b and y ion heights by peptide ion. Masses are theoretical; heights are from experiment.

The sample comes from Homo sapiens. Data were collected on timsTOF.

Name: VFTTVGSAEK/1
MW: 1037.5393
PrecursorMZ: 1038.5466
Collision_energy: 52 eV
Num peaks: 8
347.193 100 y3
449.239 61 b4
491.246 45 y5
590.314 55 y6
691.362 71 y7
692.361 58 b7
792.410 57 y8
892.441 63 b9

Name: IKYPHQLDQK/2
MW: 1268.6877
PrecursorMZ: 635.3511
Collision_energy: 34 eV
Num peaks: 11
275.171 15 y2
390.198 34 y3
405.250 100 b3
503.282 9 y4
631.341 23 y5
639.361 11 b5
767.420 23 b6
768.400 17 y6
865.453 31 y7
995.531 26 b8
1028.516 17 y8

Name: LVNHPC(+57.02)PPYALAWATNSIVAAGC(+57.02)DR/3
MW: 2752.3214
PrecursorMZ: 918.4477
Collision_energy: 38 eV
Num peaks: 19
507.198 49 y4
578.235 37 y5
649.272 100 y6
667.340 88 b12²⁺
721.345 76 b6
748.341 94 y7
760.379 44 b13²⁺
795.898 92 b14²⁺
838.415 69 y16²⁺
861.425 79 y8
919.946 71 y17²⁺
946.959 64 b17²⁺
948.457 55 y9
1062.500 54 y10
1078.514 56 b9
1149.551 37 b10
1163.547 50 y11
1290.112 67 b24²⁺
1333.672 11 b12

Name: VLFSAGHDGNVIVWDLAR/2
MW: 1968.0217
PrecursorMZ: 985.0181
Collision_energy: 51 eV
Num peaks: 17
213.160 71 b2
359.240 72 y3
360.228 8 b3
447.260 59 b4
474.267 44 y4
575.319 69 b6
660.346 76 y5
712.378 40 b7
759.415 63 y6
827.405 75 b8
872.499 22 y7
884.426 70 b9
998.469 23 b10
1097.537 40 b11
1142.632 41 y10
1210.621 100 b12
1451.739 40 y13

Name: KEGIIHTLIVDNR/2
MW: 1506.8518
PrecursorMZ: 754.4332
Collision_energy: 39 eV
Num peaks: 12
289.162 69 y2
315.166 31 b3
404.189 92 y3
428.250 21 b4
541.334 100 b5
616.341 18 y5
729.425 34 y6
779.441 19 b7
830.473 39 y7
967.532 54 y8
1005.609 31 b9
1080.616 24 y9